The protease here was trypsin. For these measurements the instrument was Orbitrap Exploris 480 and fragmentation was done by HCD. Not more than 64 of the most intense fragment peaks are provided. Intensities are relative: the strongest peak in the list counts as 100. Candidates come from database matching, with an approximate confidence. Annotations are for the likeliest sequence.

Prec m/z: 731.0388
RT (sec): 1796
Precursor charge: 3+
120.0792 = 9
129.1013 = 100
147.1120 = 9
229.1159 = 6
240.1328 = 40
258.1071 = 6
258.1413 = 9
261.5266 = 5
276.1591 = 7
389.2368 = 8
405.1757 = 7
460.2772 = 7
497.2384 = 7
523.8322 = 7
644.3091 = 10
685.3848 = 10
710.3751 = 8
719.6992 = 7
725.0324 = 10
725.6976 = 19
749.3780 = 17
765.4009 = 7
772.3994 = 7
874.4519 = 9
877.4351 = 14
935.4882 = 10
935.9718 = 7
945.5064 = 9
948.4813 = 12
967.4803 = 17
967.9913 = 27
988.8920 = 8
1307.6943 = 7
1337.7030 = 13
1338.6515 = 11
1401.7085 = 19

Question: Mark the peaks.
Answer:
- 147.1120: y1
- 276.1591: y2
- 389.2368: y3
- 460.2772: y4
- 749.3780: y7
- 877.4351: y8
- 948.4813: y9
- 1401.7085: y13
- 765.4009: y14 2+
- 874.4519: y16 2+
- 967.4803: y18 2+
- 258.1413: b2
- 129.1013: y1-H2O
- 685.3848: y7-CH4SO
- 1337.7030: y13-CH4SO
- 935.4882: y18-CH4SO 2+
- 240.1328: b2-H2O
- 497.2384: b5-H2O
- 644.3091: b6-H2O
- 772.3994: b7-H2O
- 725.0324: precursor-H2O 3+
- 258.1071: internal GEA
- 405.1757: internal GEAF
- 120.0792: imm(F)

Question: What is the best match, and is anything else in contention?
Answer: EKGEAFKPLNEAQAM[Oxidation]AALEK [99%]

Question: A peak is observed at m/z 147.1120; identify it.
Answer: The ion y1 gives the peak at m/z 147.1120; it corresponds to the last residue (K), charge 1+.